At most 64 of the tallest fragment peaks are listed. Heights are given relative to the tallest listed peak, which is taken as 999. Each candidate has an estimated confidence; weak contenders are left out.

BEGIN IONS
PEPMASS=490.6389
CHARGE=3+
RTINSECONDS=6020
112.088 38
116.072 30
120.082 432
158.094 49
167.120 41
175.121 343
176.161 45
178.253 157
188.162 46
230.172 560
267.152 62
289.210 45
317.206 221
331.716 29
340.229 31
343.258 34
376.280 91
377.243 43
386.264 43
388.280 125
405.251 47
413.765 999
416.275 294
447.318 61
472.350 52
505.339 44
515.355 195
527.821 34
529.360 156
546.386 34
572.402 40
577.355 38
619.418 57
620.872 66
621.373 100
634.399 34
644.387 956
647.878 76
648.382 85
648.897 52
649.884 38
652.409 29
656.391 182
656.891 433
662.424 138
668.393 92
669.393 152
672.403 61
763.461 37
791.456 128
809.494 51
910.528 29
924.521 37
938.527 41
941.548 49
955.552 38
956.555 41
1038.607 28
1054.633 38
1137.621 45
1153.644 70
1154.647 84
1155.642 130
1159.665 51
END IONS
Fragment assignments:
m/z 112.088: immonium R-NH3
m/z 120.082: immonium F
m/z 158.094: y1-NH3+
m/z 175.121: y1+
m/z 230.172: tag ion
m/z 289.210: a1+
m/z 317.206: b1+
m/z 331.716: y3-NH3++
m/z 340.229: y3++
m/z 388.280: a2+
m/z 405.251: y4-NH3++
m/z 413.765: y4++
m/z 416.275: b2+
m/z 505.339: internal FK(+229.16)
m/z 515.355: y2-NH3+
m/z 527.821: y6++
m/z 529.360: b3+
m/z 577.355: y7++
m/z 644.387: b4+
m/z 652.409: internal FFK(+229.16)
m/z 662.424: y3-NH3+
m/z 763.461: a5+
m/z 791.456: b5+
m/z 809.494: y4-NH3+
m/z 910.528: a6+
m/z 924.521: y5-NH3+
m/z 938.527: b6+
m/z 941.548: y5+
m/z 1054.633: y6+
Proposed peptide: (+229.16)-SVLDFFK(+229.16)R - 0.99
Molecular formula: C64[13C]8H114N14[15N]2O16 | Calculated mass: 1468.8808 Da | Precursor mass error: +9.6 ppm | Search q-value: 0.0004 | From protein: Formate dehydrogenase, alpha subunit (Dhaf_1398, B8FNS9) | Taxon: Desulfitobacterium hafniense

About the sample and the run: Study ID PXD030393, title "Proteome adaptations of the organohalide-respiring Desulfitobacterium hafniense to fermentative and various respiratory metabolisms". Sample organism: Desulfitobacterium hafniense DCB-2. Conditions of this sample: strain: DCB-2; material: cells; extract: OFF-Gel peptide fraction; fraction: 12. The protein sample was treated with trypsin for digestion. MS2 spectra: HCD, acquired on Orbitrap Fusion Lumos.